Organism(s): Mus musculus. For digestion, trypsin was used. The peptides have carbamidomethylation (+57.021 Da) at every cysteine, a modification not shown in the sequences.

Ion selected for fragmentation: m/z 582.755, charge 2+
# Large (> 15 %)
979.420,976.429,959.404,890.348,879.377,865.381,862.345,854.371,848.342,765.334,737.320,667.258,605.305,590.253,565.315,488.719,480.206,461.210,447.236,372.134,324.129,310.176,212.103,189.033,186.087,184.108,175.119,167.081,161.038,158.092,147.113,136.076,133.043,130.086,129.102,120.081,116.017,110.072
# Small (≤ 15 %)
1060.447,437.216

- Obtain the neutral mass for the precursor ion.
  Taking the proton mass 1.00728 off the m/z and then multiplying by 2 gives 1163.495 Da.

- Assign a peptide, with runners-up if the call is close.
  NANQFEGNDR, probability 0.99

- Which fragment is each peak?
  120.081 = imm. F, 158.092 = a2, 175.119 = y1, 186.087 = b2, 461.210 = y4, 590.253 = y5, 737.320 = y6, 865.381 = y7, 979.420 = y8

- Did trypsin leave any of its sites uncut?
  The peptide contains none.

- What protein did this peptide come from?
  Glutamate receptor 1 (Gria1, P23818), residues 425 to 434.

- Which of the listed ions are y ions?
  y1, y4, y5, y6, y7 and y8.